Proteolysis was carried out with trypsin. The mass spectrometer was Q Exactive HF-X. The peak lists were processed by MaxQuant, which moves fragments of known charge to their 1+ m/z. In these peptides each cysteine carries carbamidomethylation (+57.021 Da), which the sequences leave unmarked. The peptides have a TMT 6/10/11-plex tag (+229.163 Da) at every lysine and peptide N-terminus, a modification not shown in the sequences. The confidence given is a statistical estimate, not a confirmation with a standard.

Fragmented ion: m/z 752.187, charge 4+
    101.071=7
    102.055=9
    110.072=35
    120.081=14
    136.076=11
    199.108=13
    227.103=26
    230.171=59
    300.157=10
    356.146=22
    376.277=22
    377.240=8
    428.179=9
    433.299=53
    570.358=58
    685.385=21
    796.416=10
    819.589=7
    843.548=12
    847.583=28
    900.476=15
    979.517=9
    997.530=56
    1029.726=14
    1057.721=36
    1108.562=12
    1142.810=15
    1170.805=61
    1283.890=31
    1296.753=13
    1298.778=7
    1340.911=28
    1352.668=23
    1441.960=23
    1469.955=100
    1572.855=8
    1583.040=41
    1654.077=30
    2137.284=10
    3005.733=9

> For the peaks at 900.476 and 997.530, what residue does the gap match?
Gap of 97.054 observed, consistent with residue mass 97.053 for proline (P).

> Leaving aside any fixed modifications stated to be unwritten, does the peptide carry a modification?
Negative.

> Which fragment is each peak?
376.277 y_1 +K, 433.299 y_2 +G, 570.358 y_3 +H, 685.385 y_4 +D, 900.476 y_6 +SQ, 997.530 y_7 +P, 1352.668 y_10 +PEE, 377.240 b_1 +F, 847.583 b_3 +LK, 1057.721 b_5 +PL, 1170.805 b_6 +L, 1283.890 b_7 +I, 1340.911 b_8 +G, 1469.955 b_9 +E, 1583.040 b_10 +L, 1654.077 b_11 +A, 796.416 y_5-NH3, 979.517 y_7-H2O, 1108.562 y_8-H2O, 819.589 a_3, 1029.726 a_5, 1142.810 a_6, 1441.960 a_9, 3005.733 precursor, 199.108 internal-PE-CO, 227.103 internal-PE, 300.157 internal-IGE, 356.146 internal-PEE, 428.179 internal-PSQD, 101.071 Q immonium, 102.055 E immonium, 110.072 H immonium, 120.081 F immonium, 230.171 tag ion

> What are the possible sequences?
FLKPLLIGELAPEEPSQDHGK
Reliability: secure
Not ruled out: -